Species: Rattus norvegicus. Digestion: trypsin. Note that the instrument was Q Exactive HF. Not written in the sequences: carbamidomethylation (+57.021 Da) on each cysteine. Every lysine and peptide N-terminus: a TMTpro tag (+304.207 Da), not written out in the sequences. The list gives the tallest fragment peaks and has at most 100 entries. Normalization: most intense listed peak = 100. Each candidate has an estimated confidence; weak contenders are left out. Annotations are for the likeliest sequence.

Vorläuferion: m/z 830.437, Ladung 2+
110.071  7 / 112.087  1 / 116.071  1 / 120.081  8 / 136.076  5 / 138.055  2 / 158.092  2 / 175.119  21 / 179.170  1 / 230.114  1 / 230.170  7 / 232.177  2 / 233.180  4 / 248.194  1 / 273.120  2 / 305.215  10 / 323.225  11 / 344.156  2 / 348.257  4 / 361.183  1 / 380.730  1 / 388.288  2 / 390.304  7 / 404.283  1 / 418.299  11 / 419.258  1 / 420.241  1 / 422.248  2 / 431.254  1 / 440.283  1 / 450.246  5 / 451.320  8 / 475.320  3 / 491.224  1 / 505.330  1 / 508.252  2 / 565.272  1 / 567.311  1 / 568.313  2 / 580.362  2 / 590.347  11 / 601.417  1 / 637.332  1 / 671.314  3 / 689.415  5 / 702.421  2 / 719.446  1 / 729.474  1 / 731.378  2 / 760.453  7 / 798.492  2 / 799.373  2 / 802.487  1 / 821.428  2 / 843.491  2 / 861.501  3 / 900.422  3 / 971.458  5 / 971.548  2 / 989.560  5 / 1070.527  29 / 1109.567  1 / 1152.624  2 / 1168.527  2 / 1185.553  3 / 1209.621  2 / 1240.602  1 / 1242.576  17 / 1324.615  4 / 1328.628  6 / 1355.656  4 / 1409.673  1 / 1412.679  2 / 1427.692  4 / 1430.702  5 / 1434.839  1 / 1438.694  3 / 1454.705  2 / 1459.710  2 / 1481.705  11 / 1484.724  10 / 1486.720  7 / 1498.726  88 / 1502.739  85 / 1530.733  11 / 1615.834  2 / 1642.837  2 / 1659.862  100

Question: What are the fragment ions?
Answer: prec 1659.862, y9 1070.527, y1 175.119, y11 1242.576, b3 590.347, b1 418.299, whole tag 305.215, Imm-F 120.081, a1 390.304, b5 760.453, b4 689.415, Imm-Y 136.076, y8 971.458, b7 989.560, y5 671.314, b6 861.501, y7 900.422, b2 475.320, y10 1185.553, prec-H2O^2+ 821.428, y1-NH3 158.092, b8 1152.624, y6 799.373, y4 508.252, b6-H2O 843.491, y10-NH3 1168.527, y3-NH3 344.156, b7-H2O 971.548, y2-NH3 273.120, Imm-R-NH3 112.087, y3 361.183, y4-NH3 491.224

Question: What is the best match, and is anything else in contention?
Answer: IGDVATQYFADR - very high, 99%

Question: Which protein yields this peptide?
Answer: T-complex protein 1 subunit eta (Cct7, A0A8I6AR12), residues 295 to 306 (shared; other genes: 1).

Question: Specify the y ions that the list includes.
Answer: y1, y3, y4, y5, y6, y7, y8, y9, y10 and y11.

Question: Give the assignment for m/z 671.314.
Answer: For m/z 671.314, the assignment is y5: the last 5 residues (YFADR), charge 1+.

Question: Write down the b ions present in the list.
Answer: b1, b2, b3, b4, b5, b6, b7 and b8.